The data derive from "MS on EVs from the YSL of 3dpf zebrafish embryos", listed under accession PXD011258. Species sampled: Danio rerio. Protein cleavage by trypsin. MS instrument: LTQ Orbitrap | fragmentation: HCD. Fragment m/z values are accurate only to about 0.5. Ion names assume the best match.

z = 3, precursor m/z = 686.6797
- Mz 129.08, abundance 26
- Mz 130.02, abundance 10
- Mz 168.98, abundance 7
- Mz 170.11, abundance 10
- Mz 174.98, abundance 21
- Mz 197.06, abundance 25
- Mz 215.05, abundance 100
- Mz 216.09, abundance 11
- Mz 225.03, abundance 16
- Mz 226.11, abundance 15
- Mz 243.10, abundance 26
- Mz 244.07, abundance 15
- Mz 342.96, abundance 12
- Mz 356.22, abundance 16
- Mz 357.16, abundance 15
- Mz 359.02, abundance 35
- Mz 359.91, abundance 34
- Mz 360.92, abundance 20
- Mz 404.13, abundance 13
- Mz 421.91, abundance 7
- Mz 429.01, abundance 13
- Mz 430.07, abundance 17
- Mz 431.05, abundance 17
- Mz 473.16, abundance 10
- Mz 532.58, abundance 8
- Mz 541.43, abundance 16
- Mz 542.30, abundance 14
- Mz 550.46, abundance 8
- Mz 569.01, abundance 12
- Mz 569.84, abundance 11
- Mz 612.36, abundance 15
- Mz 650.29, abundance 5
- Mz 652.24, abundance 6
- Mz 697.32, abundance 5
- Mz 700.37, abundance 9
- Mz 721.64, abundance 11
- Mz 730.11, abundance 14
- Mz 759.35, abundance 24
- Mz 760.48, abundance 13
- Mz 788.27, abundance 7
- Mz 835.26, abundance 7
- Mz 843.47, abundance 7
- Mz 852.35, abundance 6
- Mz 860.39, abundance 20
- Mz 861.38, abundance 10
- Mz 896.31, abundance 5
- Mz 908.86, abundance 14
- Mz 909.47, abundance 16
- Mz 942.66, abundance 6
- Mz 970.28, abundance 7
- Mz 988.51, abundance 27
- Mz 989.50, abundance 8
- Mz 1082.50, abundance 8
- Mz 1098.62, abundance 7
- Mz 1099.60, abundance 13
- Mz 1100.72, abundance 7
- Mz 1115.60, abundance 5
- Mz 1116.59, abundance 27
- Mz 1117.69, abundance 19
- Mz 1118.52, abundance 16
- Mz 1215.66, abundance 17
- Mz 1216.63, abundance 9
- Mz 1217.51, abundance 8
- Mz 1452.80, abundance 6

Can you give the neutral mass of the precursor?
2057.017 Da, found by subtracting 1.00728 from the m/z and multiplying the difference by 3.

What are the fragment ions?
y1 +R 174.98
y3 +TQ 404.13
y4 +H 541.43
y5 +A 612.36
y6 +F 759.35
y7 +T 860.39
y8 +Q 988.51
y9 +Q 1116.59
y10 +V 1215.66
y12^2 +DK 730.11
y14^2 +ED 852.35
y15^2 +L 908.86
b2 +EI 243.10
b3 +L 356.22
b11^2 650.29
y9-18 1098.62
b2-18 225.03
b6-18 697.32
a2 215.05
y6 isotope 760.48
y7 isotope 861.38
y8 isotope 989.50
y9 isotope 1117.69
y10 isotope 1216.63

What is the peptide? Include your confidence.
EILEDDKVQQTFAHTQR
Confidence in the match: 99%
Could also be: none

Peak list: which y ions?
y1, y3, y4, y5, y6, y7, y8, y9, y10, y12, y14 and y15.

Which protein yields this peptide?
Laminin subunit beta-1b precursor (lamb1b, F1REL9), residues 1218 to 1234.